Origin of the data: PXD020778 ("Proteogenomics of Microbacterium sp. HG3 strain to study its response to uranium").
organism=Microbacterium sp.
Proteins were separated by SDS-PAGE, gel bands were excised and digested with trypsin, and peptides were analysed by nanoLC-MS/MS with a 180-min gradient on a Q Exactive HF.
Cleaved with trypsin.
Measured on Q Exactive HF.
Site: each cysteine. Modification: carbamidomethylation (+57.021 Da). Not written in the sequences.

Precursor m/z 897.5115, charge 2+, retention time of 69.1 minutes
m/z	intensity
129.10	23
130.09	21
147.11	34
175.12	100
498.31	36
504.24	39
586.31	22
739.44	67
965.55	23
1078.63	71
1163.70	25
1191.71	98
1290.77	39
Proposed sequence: RLIDLGAPEIIVNNEK, 90%
PTMs: none
Observed mass: 1793.008 Da
Fragment assignments: 129.10 y1-H2O+; 130.09 y1-NH3+; 147.11 y1+; 498.31 b4+; 504.24 y4+; 739.44 b7+; 965.55 b9+; 1078.63 b10+; 1191.71 b11+; 1290.77 b12+